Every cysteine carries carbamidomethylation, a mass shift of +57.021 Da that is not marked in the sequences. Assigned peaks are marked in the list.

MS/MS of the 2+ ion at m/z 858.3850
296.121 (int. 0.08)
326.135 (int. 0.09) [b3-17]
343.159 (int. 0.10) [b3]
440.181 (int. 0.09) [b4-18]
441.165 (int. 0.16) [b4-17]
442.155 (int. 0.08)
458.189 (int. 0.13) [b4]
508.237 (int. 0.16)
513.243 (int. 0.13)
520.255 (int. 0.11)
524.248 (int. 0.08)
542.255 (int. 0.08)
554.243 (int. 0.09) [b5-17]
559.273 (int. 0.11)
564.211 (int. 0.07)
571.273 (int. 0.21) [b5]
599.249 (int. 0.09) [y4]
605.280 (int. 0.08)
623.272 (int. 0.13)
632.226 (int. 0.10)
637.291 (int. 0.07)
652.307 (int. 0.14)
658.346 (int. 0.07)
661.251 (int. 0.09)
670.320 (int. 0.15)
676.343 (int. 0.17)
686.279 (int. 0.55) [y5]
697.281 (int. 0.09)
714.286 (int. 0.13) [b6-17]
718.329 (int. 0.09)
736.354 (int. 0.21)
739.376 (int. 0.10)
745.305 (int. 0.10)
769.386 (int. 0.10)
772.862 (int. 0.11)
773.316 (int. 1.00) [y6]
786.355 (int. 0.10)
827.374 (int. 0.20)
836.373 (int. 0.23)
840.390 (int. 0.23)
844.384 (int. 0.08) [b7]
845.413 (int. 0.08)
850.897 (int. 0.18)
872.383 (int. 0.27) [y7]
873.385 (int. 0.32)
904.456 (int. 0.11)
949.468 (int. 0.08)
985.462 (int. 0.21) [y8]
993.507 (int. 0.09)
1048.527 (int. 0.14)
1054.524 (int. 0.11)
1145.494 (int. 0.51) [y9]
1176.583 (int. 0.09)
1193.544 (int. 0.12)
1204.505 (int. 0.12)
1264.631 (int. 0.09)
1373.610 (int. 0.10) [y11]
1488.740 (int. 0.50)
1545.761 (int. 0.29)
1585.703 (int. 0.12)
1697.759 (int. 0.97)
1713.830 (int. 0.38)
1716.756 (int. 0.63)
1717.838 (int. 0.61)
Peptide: QDVDLCLVSSCEYK (near certain, 99%)
Chemical formula: C71H114N18O27S2
Theoretical neutral mass: 1714.7542 Da
Protein match: Microtubule-associated protein 1B (MAP1B, P46821)
Location: 2078-2091
Species: Homo sapiens
Order not fixed by the main ion series: Q1-V3, C11-K14

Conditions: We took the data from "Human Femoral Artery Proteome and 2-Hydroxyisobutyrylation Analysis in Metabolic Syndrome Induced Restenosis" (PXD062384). Organism: Homo sapiens. Peptides were produced with trypsin as the protease. The mass spectrometer used for acquisition was timsTOF Pro. Where isotope peaks gave a fragment's charge, it was converted to its singly charged m/z.